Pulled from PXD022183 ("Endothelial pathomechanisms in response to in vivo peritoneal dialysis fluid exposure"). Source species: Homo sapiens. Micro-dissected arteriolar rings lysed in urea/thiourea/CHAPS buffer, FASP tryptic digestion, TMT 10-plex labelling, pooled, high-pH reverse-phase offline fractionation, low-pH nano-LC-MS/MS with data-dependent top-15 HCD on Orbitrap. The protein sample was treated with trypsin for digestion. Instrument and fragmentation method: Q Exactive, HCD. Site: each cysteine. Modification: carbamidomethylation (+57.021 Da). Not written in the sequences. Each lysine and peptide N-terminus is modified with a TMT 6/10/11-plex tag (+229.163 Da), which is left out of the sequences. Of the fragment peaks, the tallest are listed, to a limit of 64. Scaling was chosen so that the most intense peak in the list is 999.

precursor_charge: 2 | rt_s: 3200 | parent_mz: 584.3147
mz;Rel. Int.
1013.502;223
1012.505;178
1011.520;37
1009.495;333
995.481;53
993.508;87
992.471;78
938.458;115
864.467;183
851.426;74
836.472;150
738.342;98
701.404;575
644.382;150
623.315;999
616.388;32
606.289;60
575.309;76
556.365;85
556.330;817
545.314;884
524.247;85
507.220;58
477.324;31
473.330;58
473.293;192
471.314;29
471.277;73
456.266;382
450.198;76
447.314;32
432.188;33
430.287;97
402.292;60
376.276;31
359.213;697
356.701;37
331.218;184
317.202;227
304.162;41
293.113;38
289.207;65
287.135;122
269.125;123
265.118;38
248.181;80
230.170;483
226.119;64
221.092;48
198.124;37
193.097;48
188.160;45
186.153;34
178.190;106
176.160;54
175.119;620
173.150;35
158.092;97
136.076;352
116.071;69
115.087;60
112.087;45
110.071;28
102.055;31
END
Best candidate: SIDVGYER, 99%
Mass error: +1.2 ppm
Explained intensity: 57%
Bond coverage: 7 of 7
Organism: Homo sapiens
Neutral mass: 1166.615 Da
Annotated peaks: immonium E = 102.055 | immonium R-NH3 = 112.087 | immonium Y = 136.076 | y1-NH3 = 158.092 | y1 = 175.119 | internal GY-CO = 193.097 | internal GY = 221.092 | tag ion = 230.170 | internal YE-CO = 265.118 | y2-NH3 = 287.135 | a1 = 289.207 | internal YE = 293.113 | y2 = 304.162 | b1 = 317.202 | a2 = 402.292 | b2 = 430.287 | y3-NH3 = 450.198 | y4-NH3 = 507.220 | y4 = 524.247 | b3 = 545.314 | precursor-H2O(2+) = 575.309 | y5-NH3 = 606.289 | a4 = 616.388 | y5 = 623.315 | b4 = 644.382 | b5 = 701.404 | y6 = 738.342 | a6 = 836.472 | y7 = 851.426 | b6 = 864.467 | b7 = 993.508